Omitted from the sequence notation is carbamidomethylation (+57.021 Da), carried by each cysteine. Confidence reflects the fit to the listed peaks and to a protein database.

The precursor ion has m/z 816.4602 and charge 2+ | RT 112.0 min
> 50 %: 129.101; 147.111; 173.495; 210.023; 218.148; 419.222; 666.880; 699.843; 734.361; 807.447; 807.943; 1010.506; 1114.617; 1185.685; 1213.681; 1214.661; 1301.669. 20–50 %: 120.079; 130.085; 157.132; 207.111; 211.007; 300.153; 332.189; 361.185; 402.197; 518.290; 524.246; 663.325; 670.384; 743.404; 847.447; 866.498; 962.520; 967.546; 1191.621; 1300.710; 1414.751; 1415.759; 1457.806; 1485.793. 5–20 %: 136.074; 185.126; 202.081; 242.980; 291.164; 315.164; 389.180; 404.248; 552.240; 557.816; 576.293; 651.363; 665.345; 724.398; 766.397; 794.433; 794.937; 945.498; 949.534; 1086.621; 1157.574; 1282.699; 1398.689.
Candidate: ALDLTRPVTFVSNAK
Confidence in the match: 99%
PTMs: none | Mass error: +1.0 ppm | Cleavages seen: 10 of 14 | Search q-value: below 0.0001 | Protein's organism: Mus musculus | Order taken from the database: A1-L2, L4-R6, P7-V8
Identified fragments: 120.079 imm. F | 129.101 y1-H2O+ | 130.085 y1-NH3+ | 147.111 y1+ | 157.132 a2+ | 185.126 b2+ | 202.081 internal-SN | 218.148 y2+ | 300.153 b3+ | 315.164 y3-NH3+ | 332.189 y3+ | 402.197 y4-NH3+ | 419.222 y4+ | 518.290 y5+ | 557.816 b10++ | 665.345 y6+ | 666.880 y12++ | 670.384 b6+ | 724.398 y13++ | 743.404 b14++ | 766.397 y7+ | 807.447 parent-H2O++ | 807.943 parent-NH3++ | 847.447 y8-H2O+ | 866.498 b8+ | 945.498 y9-NH3+ | 949.534 b9-H2O+ | 962.520 y9+ | 967.546 b9+ | 1086.621 a10+ | 1114.617 b10+ | 1185.685 a11+ | 1213.681 b11+ | 1282.699 b12-H2O+ | 1300.710 b12+ | 1414.751 b13+ | 1415.759 b13+ M+1 | 1485.793 b14+
Further peaks fit a co-eluting peptide: YAPSGFYIASGDISGK (2+), giving 291.164 y3+ | 404.248 y4+ | 576.293 y6+ | 663.325 y7+ | 734.361 y8+ | 1010.506 y10+ | 1157.574 y11+

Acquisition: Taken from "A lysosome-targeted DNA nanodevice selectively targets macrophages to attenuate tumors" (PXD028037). The sample material stems from Mus musculus. Peptides were produced with trypsin as the protease. Instrument used: Orbitrap Fusion Lumos. Fragmentation used: HCD.